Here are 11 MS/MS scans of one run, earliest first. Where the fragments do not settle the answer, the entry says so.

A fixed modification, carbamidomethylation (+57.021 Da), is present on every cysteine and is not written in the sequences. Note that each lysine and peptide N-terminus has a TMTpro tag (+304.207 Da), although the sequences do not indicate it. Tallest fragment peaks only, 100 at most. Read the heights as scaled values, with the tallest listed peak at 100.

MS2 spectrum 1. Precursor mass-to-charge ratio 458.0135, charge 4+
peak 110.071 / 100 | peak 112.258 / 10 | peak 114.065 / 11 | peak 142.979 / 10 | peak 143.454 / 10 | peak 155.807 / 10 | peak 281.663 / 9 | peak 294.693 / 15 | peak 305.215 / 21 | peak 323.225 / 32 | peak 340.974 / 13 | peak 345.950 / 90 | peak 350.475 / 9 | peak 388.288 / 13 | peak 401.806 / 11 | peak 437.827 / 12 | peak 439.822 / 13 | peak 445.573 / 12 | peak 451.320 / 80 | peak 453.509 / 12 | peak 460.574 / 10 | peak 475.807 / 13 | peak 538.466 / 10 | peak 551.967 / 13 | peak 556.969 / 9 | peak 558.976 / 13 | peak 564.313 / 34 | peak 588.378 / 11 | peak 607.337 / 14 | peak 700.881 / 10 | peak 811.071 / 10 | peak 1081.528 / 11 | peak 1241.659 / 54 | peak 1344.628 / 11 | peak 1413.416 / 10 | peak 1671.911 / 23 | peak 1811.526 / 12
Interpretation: unassigned

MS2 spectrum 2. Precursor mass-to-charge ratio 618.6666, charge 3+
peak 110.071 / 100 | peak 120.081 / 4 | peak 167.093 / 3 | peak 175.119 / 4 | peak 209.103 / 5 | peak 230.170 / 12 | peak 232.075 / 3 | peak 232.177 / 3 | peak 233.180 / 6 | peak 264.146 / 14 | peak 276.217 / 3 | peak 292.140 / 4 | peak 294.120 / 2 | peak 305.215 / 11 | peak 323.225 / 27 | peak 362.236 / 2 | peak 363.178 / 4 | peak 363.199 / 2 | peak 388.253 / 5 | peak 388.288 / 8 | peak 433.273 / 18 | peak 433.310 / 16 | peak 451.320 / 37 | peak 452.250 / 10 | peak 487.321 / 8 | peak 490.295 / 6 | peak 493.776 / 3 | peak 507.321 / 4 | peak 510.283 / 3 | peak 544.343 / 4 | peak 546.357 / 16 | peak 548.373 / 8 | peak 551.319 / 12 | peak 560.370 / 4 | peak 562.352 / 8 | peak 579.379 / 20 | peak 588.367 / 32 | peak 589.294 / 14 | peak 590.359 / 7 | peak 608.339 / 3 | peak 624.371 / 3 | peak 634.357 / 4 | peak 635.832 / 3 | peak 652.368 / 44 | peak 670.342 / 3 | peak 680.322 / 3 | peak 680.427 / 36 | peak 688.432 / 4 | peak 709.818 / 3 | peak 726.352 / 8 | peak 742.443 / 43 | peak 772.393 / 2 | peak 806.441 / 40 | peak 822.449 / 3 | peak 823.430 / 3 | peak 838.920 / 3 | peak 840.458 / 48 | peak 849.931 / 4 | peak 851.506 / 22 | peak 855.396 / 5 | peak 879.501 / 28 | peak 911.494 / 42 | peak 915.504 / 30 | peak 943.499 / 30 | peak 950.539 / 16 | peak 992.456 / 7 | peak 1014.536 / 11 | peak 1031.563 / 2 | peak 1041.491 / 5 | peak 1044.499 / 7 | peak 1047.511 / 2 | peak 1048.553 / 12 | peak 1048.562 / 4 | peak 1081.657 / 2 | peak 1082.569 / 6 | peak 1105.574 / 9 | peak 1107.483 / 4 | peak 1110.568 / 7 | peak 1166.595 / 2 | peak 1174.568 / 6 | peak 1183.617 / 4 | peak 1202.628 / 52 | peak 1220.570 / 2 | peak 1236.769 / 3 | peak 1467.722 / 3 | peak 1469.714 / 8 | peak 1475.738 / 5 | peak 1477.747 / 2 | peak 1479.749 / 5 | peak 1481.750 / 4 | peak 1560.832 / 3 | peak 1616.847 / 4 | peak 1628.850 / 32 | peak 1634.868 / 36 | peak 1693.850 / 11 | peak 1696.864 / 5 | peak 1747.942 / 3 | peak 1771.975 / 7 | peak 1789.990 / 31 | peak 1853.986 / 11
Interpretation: unidentified

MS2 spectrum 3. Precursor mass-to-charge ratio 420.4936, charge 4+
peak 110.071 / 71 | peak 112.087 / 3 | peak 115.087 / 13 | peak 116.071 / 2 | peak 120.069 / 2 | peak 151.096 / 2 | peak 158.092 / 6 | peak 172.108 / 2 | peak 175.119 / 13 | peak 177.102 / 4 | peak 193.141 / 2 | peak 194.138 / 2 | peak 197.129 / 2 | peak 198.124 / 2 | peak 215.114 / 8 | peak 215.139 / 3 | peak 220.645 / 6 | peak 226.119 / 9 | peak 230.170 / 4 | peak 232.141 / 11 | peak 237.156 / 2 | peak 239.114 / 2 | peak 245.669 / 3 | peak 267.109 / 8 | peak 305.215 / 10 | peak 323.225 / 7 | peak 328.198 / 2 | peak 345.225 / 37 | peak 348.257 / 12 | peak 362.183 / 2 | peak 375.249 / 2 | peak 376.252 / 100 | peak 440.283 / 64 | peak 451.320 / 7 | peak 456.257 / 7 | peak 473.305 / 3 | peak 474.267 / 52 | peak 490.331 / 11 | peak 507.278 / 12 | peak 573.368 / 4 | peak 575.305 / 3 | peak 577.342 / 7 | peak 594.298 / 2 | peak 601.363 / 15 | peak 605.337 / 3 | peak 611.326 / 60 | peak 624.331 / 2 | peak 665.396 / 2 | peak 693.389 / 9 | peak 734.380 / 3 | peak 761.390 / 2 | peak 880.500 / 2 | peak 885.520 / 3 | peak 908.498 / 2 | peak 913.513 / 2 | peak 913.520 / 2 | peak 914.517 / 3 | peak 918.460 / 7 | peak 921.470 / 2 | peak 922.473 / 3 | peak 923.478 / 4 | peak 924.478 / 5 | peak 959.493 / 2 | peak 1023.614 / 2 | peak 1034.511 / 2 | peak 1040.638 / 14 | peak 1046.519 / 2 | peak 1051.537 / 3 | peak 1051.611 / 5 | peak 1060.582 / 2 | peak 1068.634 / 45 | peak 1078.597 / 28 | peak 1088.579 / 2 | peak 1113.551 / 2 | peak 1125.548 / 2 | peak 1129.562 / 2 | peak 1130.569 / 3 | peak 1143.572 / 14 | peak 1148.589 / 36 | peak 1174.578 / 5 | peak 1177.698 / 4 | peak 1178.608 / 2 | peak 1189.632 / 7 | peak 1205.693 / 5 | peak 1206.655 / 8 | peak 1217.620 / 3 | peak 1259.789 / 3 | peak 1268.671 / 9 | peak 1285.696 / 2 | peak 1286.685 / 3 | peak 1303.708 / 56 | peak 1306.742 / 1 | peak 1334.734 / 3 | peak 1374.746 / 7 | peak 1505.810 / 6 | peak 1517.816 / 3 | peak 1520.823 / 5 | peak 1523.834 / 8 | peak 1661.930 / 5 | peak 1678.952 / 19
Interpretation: no reliable match

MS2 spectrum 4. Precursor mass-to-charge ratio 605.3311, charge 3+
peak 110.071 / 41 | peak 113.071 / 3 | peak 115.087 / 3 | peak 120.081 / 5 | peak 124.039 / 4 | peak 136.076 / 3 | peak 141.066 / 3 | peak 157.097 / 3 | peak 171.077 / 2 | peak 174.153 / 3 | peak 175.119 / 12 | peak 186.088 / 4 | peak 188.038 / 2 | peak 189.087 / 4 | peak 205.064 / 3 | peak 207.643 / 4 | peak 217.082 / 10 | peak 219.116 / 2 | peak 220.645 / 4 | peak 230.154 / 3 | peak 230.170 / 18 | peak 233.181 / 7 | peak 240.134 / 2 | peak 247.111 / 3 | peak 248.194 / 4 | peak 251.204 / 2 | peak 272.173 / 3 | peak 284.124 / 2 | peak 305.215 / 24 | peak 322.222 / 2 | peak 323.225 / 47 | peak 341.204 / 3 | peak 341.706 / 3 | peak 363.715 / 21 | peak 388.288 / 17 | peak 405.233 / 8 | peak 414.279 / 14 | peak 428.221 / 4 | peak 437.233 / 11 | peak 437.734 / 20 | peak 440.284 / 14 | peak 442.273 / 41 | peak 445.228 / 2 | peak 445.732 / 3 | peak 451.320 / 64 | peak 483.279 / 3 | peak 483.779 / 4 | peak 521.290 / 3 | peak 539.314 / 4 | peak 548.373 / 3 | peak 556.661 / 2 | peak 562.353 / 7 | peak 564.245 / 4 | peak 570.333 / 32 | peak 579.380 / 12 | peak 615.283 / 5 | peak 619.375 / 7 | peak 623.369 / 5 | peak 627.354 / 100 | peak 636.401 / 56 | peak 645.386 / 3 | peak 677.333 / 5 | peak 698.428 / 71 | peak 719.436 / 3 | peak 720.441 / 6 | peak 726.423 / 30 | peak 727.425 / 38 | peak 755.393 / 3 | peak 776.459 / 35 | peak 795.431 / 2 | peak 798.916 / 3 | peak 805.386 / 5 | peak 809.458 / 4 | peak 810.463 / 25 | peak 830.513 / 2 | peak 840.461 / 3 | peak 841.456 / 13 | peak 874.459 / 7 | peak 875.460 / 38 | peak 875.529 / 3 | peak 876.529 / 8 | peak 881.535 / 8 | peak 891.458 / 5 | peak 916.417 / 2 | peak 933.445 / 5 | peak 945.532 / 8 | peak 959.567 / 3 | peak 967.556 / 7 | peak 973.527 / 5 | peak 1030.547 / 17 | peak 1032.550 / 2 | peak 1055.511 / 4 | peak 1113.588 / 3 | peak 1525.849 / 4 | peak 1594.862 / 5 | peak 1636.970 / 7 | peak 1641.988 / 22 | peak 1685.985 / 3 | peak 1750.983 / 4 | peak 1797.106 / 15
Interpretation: unknown

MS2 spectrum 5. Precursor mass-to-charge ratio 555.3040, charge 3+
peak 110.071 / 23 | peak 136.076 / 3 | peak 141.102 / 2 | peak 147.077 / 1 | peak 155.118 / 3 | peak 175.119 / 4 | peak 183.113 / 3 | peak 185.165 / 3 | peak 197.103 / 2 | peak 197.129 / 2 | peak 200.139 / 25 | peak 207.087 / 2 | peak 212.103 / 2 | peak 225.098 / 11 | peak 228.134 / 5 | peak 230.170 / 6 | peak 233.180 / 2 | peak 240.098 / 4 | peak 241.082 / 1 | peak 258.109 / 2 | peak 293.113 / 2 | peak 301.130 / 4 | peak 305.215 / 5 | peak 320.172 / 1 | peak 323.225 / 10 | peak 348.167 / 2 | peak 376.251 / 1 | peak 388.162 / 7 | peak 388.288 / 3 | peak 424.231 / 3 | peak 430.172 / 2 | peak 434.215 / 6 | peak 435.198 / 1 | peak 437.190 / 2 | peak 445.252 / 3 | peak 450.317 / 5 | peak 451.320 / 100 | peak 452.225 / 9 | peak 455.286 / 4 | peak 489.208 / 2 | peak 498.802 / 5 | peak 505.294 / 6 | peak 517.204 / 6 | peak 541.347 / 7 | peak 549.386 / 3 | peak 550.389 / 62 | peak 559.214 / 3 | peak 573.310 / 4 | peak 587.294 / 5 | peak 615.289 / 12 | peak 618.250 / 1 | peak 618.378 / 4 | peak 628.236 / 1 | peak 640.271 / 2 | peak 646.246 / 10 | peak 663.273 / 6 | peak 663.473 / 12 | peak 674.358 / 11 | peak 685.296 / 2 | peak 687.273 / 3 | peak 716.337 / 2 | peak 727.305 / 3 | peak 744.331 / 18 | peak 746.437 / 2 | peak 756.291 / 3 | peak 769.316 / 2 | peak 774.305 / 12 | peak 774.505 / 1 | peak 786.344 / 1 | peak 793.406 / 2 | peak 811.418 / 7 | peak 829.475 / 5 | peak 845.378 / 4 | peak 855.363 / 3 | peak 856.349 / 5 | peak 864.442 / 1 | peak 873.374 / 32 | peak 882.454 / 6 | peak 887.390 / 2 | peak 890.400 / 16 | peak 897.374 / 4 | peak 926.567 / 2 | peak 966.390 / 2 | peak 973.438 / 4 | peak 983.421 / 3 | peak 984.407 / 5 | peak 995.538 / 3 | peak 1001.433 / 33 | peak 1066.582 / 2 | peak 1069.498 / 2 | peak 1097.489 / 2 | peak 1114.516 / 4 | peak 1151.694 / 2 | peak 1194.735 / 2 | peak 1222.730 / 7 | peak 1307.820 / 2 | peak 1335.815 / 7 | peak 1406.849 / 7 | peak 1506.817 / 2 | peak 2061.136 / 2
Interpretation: unknown

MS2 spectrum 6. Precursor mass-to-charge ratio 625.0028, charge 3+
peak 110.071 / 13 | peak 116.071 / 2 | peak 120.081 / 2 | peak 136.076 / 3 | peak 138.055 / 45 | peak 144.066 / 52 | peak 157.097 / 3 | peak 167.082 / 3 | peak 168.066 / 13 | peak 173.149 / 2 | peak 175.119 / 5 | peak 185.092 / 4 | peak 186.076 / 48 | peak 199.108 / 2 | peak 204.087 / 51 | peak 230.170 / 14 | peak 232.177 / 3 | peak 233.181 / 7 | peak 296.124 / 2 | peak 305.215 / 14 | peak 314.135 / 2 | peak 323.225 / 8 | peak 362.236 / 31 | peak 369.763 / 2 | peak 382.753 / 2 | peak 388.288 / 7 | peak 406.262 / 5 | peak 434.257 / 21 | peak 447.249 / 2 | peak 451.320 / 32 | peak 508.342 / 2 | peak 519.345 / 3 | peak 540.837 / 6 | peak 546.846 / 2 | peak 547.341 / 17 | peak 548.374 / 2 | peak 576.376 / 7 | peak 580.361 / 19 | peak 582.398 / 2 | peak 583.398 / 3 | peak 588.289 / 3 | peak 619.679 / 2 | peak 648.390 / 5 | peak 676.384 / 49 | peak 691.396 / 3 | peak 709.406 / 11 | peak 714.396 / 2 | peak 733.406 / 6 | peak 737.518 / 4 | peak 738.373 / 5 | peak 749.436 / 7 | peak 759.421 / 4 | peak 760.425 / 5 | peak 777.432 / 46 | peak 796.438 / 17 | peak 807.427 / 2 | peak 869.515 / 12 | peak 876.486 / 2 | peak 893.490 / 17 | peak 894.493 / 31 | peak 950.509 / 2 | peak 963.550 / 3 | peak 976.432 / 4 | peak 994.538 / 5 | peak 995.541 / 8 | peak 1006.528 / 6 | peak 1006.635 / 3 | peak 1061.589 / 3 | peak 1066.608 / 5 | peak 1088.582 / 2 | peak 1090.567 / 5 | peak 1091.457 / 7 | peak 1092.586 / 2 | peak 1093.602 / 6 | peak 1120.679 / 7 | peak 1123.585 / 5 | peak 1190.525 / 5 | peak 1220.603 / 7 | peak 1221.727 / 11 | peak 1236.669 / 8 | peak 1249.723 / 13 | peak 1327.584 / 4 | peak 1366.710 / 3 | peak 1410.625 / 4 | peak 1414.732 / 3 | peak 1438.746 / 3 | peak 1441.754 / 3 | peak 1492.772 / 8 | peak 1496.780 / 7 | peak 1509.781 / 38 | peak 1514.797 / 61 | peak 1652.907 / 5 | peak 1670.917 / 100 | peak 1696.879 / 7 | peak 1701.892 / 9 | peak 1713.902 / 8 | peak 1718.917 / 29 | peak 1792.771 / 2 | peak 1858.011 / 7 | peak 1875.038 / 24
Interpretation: unassigned

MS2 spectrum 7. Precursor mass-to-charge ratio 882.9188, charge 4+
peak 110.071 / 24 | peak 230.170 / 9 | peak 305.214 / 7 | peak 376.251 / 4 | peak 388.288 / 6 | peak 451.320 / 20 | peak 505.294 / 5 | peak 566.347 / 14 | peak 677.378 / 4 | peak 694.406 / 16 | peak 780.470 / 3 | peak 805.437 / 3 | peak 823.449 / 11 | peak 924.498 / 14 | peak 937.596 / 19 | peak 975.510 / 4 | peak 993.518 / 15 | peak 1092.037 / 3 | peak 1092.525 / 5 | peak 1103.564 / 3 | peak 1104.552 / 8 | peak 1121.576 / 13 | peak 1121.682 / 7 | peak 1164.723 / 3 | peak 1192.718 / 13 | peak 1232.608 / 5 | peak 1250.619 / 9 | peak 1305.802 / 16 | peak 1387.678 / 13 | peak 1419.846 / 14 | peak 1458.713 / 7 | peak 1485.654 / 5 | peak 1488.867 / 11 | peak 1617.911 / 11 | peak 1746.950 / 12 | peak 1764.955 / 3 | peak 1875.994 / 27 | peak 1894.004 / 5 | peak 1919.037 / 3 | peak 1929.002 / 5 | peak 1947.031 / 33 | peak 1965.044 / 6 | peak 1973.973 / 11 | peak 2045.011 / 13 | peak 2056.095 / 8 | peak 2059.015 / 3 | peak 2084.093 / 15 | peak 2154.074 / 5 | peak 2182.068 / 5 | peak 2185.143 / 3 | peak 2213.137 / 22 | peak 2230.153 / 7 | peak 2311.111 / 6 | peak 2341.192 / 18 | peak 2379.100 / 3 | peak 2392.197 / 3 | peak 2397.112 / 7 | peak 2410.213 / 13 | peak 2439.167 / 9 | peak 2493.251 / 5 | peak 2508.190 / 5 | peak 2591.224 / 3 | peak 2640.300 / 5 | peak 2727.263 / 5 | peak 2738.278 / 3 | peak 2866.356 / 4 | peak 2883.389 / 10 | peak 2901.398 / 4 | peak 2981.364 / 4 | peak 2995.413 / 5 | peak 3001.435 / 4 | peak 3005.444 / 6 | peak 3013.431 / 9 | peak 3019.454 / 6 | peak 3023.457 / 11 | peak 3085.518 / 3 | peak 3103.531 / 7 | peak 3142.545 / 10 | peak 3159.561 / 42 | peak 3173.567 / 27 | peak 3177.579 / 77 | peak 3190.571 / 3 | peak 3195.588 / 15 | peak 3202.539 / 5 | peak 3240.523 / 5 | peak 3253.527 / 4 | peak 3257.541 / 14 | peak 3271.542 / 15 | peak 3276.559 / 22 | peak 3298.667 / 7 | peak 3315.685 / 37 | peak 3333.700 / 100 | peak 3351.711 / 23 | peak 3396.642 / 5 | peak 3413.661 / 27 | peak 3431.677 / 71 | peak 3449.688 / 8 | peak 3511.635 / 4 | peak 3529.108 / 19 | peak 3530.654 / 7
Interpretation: unknown

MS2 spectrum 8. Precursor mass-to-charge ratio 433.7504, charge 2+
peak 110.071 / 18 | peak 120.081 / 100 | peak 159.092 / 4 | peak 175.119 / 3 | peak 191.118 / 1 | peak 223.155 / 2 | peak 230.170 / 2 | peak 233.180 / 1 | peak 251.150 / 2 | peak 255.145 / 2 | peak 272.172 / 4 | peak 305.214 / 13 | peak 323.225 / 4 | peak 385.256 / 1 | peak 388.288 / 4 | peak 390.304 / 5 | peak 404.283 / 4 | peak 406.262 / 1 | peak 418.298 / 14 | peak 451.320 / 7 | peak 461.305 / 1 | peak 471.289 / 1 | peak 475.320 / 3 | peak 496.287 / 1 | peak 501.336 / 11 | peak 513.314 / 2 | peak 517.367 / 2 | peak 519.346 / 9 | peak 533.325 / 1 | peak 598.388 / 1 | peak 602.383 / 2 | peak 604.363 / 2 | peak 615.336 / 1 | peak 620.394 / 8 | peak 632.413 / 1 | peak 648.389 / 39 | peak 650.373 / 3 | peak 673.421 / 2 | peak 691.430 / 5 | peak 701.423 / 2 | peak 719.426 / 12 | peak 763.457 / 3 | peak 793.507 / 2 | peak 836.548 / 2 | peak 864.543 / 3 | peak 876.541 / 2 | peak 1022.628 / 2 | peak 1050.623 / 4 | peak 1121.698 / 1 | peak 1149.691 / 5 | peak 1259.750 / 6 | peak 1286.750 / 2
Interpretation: unknown

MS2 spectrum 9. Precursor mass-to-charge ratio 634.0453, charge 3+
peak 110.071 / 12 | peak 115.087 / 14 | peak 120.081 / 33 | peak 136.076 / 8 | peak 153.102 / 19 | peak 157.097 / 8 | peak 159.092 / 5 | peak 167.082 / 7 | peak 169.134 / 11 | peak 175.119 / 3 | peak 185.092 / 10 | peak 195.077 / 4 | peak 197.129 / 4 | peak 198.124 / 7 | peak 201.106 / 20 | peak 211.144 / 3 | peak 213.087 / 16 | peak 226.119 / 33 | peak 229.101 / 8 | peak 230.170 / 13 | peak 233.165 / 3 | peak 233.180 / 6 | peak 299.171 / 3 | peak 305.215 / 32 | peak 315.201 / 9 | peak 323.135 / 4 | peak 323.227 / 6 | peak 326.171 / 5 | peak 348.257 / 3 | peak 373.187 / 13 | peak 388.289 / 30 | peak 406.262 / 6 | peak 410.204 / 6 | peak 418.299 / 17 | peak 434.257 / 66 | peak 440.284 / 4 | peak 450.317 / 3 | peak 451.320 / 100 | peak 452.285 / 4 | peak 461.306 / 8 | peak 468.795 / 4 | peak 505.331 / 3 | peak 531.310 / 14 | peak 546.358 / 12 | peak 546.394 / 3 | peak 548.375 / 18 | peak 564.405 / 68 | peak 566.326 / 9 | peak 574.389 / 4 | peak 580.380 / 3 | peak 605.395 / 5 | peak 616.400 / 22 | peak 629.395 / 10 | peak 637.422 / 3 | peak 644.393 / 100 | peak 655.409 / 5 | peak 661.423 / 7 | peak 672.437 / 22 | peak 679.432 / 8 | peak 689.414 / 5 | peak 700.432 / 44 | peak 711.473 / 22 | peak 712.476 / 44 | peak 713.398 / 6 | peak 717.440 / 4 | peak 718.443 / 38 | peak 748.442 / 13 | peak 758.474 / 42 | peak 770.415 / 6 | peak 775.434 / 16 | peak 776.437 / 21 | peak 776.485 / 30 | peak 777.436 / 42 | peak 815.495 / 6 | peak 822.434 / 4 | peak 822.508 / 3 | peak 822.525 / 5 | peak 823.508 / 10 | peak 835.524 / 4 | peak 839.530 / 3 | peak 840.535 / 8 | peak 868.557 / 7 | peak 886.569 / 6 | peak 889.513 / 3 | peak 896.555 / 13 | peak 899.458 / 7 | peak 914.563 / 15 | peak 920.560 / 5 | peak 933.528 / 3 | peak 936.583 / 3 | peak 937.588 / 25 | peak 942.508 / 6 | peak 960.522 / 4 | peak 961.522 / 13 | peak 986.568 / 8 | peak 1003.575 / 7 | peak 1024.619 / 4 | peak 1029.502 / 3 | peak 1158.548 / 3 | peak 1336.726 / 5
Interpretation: not identified

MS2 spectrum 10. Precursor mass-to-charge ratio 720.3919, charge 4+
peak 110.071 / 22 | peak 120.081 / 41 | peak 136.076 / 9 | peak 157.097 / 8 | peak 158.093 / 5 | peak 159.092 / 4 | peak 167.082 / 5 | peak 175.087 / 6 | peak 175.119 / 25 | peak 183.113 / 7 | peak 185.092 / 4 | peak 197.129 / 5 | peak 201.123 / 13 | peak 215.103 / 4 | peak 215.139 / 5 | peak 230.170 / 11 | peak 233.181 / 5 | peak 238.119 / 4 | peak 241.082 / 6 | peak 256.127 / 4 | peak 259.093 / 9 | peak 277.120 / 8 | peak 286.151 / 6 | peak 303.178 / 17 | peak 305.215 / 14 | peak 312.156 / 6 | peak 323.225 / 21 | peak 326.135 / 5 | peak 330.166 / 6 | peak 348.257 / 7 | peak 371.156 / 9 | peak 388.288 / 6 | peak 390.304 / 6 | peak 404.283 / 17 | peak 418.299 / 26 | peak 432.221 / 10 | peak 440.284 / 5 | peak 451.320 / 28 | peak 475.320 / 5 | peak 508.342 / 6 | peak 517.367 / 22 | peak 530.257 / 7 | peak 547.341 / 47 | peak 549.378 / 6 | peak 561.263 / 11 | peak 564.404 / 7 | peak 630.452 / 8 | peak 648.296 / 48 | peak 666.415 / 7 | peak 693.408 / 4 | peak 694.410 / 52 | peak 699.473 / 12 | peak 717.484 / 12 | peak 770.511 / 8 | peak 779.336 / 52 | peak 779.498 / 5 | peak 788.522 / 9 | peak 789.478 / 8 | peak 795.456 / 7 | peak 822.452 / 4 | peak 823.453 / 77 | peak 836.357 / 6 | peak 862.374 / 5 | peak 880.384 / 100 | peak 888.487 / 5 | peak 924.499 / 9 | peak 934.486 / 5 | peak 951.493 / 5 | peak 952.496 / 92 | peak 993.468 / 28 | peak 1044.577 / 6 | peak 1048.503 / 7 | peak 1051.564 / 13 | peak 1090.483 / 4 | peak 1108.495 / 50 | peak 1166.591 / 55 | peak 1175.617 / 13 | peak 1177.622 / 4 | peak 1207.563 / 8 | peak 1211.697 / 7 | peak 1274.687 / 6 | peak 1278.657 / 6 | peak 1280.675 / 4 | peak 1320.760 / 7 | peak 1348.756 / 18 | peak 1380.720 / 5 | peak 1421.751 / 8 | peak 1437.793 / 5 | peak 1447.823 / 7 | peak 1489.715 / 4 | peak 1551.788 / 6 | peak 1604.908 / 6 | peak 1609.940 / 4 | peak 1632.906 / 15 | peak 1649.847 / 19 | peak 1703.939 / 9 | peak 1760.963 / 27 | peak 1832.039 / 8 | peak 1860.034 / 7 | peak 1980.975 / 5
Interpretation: no reliable match

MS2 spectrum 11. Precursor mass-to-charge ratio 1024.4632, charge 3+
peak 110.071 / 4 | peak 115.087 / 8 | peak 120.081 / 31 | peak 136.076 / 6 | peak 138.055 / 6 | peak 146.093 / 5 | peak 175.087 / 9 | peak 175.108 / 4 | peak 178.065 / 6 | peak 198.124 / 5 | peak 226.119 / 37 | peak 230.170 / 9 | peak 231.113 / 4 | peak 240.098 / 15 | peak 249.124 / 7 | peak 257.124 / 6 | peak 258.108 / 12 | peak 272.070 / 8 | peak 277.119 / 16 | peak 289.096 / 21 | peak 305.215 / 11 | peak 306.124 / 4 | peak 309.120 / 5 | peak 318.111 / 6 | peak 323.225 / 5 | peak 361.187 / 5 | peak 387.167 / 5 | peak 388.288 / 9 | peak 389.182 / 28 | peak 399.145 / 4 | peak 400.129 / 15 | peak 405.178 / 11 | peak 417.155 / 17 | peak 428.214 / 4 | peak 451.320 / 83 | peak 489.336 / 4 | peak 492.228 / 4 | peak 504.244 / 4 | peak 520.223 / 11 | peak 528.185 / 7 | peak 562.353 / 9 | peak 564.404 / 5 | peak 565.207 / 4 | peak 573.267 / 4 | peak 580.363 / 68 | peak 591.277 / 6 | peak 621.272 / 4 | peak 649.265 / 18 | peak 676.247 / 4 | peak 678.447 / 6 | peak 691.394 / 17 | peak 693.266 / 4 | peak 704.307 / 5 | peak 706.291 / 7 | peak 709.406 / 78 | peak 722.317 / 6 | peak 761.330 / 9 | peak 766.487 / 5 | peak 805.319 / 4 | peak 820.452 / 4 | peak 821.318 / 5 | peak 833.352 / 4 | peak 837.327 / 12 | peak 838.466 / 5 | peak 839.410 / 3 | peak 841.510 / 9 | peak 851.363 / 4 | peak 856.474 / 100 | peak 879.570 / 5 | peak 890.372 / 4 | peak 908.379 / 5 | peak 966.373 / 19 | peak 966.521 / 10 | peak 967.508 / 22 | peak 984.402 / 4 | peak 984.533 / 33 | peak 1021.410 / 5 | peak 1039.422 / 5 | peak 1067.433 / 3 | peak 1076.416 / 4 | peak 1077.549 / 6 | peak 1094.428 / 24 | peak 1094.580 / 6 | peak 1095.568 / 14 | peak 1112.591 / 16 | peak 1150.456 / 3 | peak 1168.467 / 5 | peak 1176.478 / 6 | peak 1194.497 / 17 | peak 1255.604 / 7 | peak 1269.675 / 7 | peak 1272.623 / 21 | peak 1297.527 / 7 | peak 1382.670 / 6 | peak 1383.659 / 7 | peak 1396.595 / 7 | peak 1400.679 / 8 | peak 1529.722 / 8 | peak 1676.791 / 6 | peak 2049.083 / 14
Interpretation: no confident match

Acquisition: The sample derives from Rattus norvegicus. Sample details: material: hippocampus; time: young adult (8 weeks old at start); tmt mix: ethanol gavage and water gavage rats; fraction: 11. Protease: trypsin. Instrument of acquisition: Q Exactive HF.